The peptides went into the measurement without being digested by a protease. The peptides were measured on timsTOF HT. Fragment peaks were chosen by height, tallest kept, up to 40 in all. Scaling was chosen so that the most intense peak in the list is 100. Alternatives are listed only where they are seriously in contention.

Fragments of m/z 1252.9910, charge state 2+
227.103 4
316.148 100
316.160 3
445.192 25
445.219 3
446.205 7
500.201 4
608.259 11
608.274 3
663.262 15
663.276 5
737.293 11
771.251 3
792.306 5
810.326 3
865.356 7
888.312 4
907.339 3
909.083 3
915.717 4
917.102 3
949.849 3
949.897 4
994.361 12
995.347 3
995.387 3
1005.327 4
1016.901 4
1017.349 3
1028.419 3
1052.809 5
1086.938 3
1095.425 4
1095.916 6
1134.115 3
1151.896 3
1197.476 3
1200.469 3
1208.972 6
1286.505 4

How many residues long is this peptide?
A total of 21 residues.

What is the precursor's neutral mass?
In daltons, 2503.967, from (m/z − 1.00728) × 2.

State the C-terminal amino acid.
A = alanine.

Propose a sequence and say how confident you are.
#1 PEGESYEDSPQEEYQEYEPEA, 99%

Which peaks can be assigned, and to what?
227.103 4 b2
316.148 100 y3
316.160 3 ?
445.192 25 y4
445.219 3 ?
446.205 7 ?
500.201 4 b5
608.259 11 y5
608.274 3 ?
663.262 15 b6
663.276 5 ?
737.293 11 y6
771.251 3 ?
792.306 5 b7
810.326 3 ?
865.356 7 y7
888.312 4 ?
907.339 3 b8
909.083 3 ?
915.717 4 ?
917.102 3 ?
949.849 3 ?
949.897 4 ?
994.361 12 b9
995.347 3 ?
995.387 3 ?
1005.327 4 ?
1016.901 4 ?
1017.349 3 ?
1028.419 3 y8
1052.809 5 ?
1086.938 3 ?
1095.425 4 ?
1095.916 6 ?
1134.115 3 ?
1151.896 3 ?
1197.476 3 ?
1200.469 3 ?
1208.972 6 ?
1286.505 4 y10

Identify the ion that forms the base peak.
The peak at m/z 316.148 comes from y3, that is, the last 3 residues (PEA), charge 1+.

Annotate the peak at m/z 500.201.
The peak at m/z 500.201 is assigned to b5, which represents the first 5 residues (PEGES), charge 1+.

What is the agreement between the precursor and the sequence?
By calculation the m/z is 1252.9904, which means an error of +0.5 ppm.

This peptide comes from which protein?
Beta-synuclein (Sncb, Q91ZZ3), residues 113 to 133.